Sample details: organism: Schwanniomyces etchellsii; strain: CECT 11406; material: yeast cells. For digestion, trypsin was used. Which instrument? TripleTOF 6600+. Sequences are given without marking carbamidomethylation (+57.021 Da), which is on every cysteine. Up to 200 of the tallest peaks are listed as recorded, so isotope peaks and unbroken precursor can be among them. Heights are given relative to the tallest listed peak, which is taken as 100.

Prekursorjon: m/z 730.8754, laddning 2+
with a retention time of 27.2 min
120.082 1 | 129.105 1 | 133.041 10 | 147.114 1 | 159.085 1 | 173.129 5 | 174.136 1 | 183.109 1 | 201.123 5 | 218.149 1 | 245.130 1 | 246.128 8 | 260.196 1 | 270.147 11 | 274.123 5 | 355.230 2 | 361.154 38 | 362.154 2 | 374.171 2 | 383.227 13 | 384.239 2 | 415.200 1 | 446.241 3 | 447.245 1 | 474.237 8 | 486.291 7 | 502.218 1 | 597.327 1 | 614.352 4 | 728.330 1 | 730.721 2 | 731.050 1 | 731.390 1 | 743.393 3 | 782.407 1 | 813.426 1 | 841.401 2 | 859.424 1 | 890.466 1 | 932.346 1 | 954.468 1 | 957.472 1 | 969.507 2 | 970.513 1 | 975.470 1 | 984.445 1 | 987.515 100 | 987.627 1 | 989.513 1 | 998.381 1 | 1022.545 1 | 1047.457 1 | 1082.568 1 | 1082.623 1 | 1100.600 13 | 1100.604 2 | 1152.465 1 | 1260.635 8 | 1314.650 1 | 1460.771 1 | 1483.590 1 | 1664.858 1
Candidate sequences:
  SLCIPFEQPELK | 0.99
Mods: only the fixed ones
Formula: C66H105N15O20S
Calculated mass: 1459.7381 Da
Bonds covered: 9 of 11
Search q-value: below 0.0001
Stretches of unproven order: S1-L2, P9-E10
Fragment annotation: 147.114 y1 | 260.196 y2 | 486.291 y4 | 614.352 y5 | 743.393 y6 | 890.466 y7 | 987.515 y8 | 1100.600 y9 | 1260.635 y10 | 201.123 b2 | 361.154 b3 | 474.237 b4 | 975.470 b8 | 1314.650 b11 | 597.327 y5-NH3 | 969.507 y8-H2O | 173.129 a2 | 446.241 a4 | 245.130 internal PF | 246.128 internal LC-CO | 274.123 internal LC | 374.171 internal PFE | 728.330 internal PFEQPE | 120.082 Imm-F | 362.154 b3+i | 447.245 a4+i | 970.513 y8-H2O+i